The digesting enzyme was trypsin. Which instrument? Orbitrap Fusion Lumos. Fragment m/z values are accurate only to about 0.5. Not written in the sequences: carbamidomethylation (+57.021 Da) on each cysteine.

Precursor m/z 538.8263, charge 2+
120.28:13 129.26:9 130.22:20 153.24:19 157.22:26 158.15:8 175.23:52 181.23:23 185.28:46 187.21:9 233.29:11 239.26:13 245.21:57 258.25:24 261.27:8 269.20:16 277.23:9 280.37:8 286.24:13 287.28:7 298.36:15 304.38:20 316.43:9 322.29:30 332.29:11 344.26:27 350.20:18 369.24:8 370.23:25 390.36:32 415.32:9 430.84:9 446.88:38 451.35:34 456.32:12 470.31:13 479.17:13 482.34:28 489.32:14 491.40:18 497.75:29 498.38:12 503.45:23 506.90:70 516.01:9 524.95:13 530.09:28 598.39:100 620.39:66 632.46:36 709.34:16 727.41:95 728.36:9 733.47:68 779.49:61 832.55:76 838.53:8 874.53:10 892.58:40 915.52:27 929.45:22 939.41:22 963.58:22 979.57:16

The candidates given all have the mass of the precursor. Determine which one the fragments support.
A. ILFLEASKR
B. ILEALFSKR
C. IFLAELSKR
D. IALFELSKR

Selected: D, IALFELSKR. How many b and y ions match? 5 for A, 6 for B, 9 for C and 13 for D.

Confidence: 99%
Fragment assignments:
- imm(F), 120.28
- a2 or y1-18, 157.22
- y1, 175.23
- b2, 185.28
- b3-18, 280.37
- y2-17, 286.24
- b3, 298.36
- y3, 390.36
- y7(2+), 446.88
- y8(2+), 482.34
- y4, 503.45
- precursor-18(2+), 530.09
- y5, 632.46
- y6, 779.49
- y7, 892.58
- y8, 963.58